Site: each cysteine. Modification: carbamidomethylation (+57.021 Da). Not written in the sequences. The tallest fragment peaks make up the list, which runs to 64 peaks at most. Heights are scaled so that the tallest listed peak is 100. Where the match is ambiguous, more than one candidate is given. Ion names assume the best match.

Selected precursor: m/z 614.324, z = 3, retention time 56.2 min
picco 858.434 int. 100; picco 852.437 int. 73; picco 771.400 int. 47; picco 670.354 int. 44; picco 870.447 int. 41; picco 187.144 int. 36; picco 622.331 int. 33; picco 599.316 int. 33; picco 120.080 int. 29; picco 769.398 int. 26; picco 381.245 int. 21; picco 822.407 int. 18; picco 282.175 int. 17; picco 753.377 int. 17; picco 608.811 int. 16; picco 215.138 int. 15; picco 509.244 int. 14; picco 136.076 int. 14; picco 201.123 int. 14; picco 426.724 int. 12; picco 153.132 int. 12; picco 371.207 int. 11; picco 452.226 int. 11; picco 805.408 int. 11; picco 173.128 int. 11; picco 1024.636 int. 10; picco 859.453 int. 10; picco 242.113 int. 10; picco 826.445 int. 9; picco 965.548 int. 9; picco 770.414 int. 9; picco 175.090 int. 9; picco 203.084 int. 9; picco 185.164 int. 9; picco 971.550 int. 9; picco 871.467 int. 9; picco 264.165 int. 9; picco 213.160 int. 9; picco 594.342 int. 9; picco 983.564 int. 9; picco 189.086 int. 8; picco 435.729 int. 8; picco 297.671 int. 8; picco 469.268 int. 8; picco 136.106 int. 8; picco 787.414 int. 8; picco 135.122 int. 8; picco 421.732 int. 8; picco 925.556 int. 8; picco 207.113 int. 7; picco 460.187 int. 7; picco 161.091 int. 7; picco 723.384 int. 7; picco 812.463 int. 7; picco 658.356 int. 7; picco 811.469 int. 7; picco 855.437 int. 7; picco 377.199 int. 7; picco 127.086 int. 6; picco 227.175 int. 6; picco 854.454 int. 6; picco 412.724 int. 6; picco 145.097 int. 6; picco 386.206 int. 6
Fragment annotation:
- 153.13: y1+ +K[Label:13C(6)]
- 282.18: y2+ +E
- 381.25: y3+ +V
- 599.32: y5+ +SM
- 670.35: y6+ +A
- 771.40: y7+ +T
- 386.21: y7++
- 858.43: y8+ +S
- 452.23: b4+
- 509.24: b5+ +G
- 622.33: b6+ +I
- 769.40: b7+ +F
- 870.45: b8+ +T
- 435.73: b8++
- 135.12: y1-H2O+
- 136.11: y1-NH3+
- 264.17: y2-H2O+
- 377.20: y7-H2O++
- 658.36: y12-NH3++
- 852.44: b8-H2O+
- 426.72: b8-H2O++
- 594.34: a6+
- 161.09: int ST-CO
- 173.13: int IS-CO
- 187.14: int TI-CO
- 189.09: int ST
- 201.12: int IS
- 215.14: int TI
- 120.08: Imm-F
- 770.41: b7+ iso1
Shortlist:
  VNTHGIFTISTASMVEK[Label:13C(6)]: high
Modifications: a heavy SILAC label on K17 | Calculated mass: 1839.9496 Da | Matched intensity: 68% | Bond coverage: 12 of 16 | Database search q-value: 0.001 | Protein match: Heat shock protein 105 kDa (HSPH1, Q92598) | Position in protein: 484-500 | Organism: Homo sapiens

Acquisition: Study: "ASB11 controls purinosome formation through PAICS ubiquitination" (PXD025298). Taxonomy: Homo sapiens. The proteins were cleaved with trypsin. The method of fragmentation was HCD.